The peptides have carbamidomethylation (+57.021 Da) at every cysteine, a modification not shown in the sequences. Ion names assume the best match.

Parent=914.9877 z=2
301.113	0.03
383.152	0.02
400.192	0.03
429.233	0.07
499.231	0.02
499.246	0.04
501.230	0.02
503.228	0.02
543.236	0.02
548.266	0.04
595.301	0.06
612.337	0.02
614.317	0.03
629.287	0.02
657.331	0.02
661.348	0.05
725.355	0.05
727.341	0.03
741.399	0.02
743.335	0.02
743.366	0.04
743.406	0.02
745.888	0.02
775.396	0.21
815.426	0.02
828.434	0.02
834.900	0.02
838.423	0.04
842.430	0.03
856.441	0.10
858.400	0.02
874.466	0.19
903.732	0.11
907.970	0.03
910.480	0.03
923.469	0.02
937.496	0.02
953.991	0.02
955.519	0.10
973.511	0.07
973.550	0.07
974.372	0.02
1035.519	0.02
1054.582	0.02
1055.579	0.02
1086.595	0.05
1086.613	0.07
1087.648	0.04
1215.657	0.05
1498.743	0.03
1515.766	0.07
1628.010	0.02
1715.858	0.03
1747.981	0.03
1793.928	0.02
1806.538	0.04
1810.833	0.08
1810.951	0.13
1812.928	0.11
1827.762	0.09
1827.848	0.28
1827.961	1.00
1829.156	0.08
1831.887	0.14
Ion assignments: 301.113 is internal DGQ | 429.233 is b4 | 548.266 is y5 | 614.317 is b6 | 661.348 is y6 | 725.355 is b7-H2O | 743.366 is b7 | 775.396 is y7 | 838.423 is b8-H2O | 856.441 is b8 | 874.466 is y8 | 937.496 is b9-H2O | 955.519 is b9 | 973.550 is y9 | 1054.582 is b10 | 1055.579 is b10 iso1 | 1086.613 is y10 | 1215.657 is y11 | 1498.743 is y14-NH3 | 1515.766 is y14 | 1715.858 is y16
Rank 1: LSIDGQELVVNINDATK, probability 0.99
Matched intensity: 31%
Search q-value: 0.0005
Precursor neutral mass: 1827.961 Da

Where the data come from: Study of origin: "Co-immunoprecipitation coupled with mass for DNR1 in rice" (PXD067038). The specimen is from Oryza sativa. The study seeks protein interactors of DNR1, a rice factor regulating nitrogen use efficiency. DNR1-Flag was immunoprecipitated from transgenic rice lines and co-purified proteins were identified by mass spectrometry. Sample details: strain: Zhonghua 11; genotype: pAct::DNR1-Flag transgenic; treatment: anti-Flag co-immunoprecipitation of DNR1-Flag; extract: anti-Flag immunoprecipitate, gel band. The protease used was trypsin. Instrument used: autoflex. Fragmentation used: CID.